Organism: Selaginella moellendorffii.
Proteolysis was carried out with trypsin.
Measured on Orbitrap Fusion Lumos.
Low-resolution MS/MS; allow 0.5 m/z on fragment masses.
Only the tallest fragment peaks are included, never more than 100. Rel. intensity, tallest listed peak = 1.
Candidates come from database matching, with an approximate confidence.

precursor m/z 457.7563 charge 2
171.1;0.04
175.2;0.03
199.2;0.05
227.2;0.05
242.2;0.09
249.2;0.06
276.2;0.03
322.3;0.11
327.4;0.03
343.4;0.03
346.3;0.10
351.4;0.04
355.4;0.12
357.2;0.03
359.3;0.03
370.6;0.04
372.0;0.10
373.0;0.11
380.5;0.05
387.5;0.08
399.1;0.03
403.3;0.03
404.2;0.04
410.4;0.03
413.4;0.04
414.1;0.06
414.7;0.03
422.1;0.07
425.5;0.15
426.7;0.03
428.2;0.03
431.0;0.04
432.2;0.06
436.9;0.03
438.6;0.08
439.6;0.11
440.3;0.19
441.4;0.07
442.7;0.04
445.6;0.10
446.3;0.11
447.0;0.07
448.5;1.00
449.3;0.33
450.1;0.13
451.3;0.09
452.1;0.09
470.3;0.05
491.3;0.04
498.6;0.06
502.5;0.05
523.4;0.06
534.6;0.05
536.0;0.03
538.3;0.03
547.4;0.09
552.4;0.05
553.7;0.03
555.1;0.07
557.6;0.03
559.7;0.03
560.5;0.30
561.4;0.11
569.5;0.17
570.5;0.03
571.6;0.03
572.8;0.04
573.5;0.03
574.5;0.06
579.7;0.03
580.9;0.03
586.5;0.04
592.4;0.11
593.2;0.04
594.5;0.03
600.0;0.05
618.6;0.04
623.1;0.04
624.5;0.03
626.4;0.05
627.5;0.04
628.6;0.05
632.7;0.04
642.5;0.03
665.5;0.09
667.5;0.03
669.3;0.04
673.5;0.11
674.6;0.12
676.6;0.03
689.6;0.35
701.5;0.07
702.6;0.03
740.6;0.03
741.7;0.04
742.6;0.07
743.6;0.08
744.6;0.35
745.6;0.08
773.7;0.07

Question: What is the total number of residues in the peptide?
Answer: 9 residues.

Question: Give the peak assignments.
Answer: 175.2 [y1 +R]; 346.3 [y3 +GN]; 445.6 [y4 +V]; 560.5 [y5 +D]; 673.5 [y6 +L]; 744.6 [y7 +A]; 373.0 [y7(2+)]; 242.2 [b3 +GIA]; 355.4 [b4 +L]; 470.3 [b5 +D]; 569.5 [b6 +V]; 740.6 [b8 +GN]; 448.5 [prec-H2O(2+)]; 561.4 [y5 M+1]; 570.5 [b6 M+1]; 745.6 [y7 M+1]

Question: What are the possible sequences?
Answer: GIALDVGNR
Estimated probability: 99%

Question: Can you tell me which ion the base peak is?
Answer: You are looking at prec-H2O(2+) at m/z 448.5, which corresponds to the whole peptide after loss of water.

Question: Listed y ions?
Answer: y1, y3, y4, y5, y6 and y7.

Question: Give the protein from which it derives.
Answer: 2-isopropylmalate synthase (SELMODRAFT_111991, D8S9Y1), residues 118 to 126 (other genes whose proteins hold it: 1).

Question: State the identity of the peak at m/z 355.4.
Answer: The ion b4 accounts for m/z 355.4: the first 4 residues (GIAL), charge 1+.